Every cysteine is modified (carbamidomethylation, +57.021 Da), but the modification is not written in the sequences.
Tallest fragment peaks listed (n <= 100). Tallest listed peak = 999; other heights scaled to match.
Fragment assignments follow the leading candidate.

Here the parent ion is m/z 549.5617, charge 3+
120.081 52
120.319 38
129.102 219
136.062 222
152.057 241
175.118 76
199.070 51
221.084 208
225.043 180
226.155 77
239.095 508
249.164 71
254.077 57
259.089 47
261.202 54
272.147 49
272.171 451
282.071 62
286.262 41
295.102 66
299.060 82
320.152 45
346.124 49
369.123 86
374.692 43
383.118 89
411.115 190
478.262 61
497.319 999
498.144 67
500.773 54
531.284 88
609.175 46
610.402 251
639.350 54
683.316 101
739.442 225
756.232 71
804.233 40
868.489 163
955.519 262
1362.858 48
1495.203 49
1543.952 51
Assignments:
175.12  y1+
226.16  int(PK)
249.16  y4++
272.17  y2+
346.12  int(ESE)
478.26  y8++
497.32  y4+
610.40  y5+
739.44  y6+
868.49  y7+
955.52  y8+
Putative IDs:
1) IS(ph)DS(ph)ESEELPKPR: very high, 99%
Molecular formula: C62H105N17O31P2 | Calculated mass: 1645.6638 Da | Error: -0.3 ppm | Bond coverage: 7 of 12 | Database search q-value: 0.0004 | Taxon: Mus musculus | Neutral mass: 1645.663 Da | Order not shown by the fragments: I1-E5, P10-K11

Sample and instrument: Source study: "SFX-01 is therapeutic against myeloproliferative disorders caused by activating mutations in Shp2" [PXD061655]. The sample was taken from Mus musculus. Recorded for this sample: material: CD11b+ myeloid bone marrow cells; genotype: Ptpn11 D61G heterozygous; time: 2 h; medium: serum-free medium; extract: TiO2-enriched phosphopeptides. Digested with trypsin. The instrument was Q Exactive.